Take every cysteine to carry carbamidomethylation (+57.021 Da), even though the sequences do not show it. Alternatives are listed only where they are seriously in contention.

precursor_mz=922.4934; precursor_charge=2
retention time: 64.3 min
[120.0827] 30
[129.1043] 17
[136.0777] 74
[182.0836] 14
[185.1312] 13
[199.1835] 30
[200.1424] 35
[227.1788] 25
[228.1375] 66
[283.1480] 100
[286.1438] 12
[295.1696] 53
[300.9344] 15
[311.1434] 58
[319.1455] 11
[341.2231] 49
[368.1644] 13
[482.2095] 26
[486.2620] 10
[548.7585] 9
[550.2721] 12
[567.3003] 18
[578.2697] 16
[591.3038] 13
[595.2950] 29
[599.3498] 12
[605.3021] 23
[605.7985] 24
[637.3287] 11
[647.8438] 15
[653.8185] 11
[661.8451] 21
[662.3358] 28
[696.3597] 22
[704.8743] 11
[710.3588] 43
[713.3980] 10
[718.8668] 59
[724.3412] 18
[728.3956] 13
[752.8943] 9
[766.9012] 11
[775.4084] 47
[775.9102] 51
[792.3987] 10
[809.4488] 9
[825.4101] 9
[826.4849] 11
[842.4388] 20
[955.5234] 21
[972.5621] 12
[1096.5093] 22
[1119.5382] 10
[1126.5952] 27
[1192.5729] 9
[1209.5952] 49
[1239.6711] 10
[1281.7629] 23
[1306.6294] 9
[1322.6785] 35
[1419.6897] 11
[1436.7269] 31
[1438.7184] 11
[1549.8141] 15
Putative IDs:
- YFGNIEKEDLLNLIY (confident)
Modifications: none; Formula: C87H130N18O26; Share of listed intensity explained: 74%; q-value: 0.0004; Neutral mass: 1842.972 Da
Explained peaks: y1 182.0836; y2 295.1696; b2 311.1434; b3 368.1644; b4 482.2095; b5 595.2950; b6 724.3412; b9 1096.5093; b9^2+ 548.7585; b10 1209.5952; b10^2+ 605.3021; b11 1322.6785; b11^2+ 661.8451; b12 1436.7269; b12^2+ 718.8668; b13 1549.8141; b13^2+ 775.4084; b5-NH3 578.2697; b10-NH3 1192.5729; b12-NH3 1419.6897; b12-NH3^2+ 710.3588; b13-NH3^2+ 766.9012; a2 283.1480; a5 567.3003; int(LL-CO) 199.1835; int(NI-CO) 200.1424; int(LL) 227.1788; int(NI) 228.1375; int(FGN) 319.1455; int(LLN) 341.2231; int(KEDL) 486.2620; immonium F 120.0827; immonium Y 136.0777; b10^2+ isotope 605.7985; b13^2+ isotope 775.9102

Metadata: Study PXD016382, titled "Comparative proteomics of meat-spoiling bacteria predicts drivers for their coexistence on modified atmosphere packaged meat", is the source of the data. The sample: material: bacterial cells; medium: meat simulation medium; time: exponential growth phase. Digestion: trypsin. MS instrument: Q Exactive HF-X | fragmentation: HCD.